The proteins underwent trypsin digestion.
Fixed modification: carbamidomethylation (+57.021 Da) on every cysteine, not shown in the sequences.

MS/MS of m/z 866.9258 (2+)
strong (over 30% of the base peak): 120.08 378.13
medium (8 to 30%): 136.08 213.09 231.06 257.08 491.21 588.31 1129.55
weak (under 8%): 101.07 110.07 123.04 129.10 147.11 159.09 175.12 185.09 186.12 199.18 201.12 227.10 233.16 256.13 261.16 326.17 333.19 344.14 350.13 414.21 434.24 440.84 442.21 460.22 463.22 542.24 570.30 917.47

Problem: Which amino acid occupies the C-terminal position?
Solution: It is lysine (K).

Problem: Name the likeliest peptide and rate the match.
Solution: DDFIIPDISEPGTWK (very high)

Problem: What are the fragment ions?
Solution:
Imm-F: 120.08
b3: 378.13
y5: 588.31
b2: 231.06
y10: 1129.55
int. PD: 213.09
b4: 491.21
Imm-W: 159.09
a3: 350.13
y5-H2O: 570.30
y1-H2O: 129.10
int. PGT: 256.13
int. IS: 201.12
y2: 333.19
int. FI-CO: 233.16
int. IPD: 326.17
y1: 147.11
int. PDISE: 542.24
a4: 463.22
int. PGTW: 442.21
y8: 917.47
int. EP: 227.10
int. PD-CO: 185.09
int. FI: 261.16
y3: 434.24

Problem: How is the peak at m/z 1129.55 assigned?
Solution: The annotation at m/z 1129.55 is y10, which stands for the last 10 residues (PDISEPGTWK), charge 1+.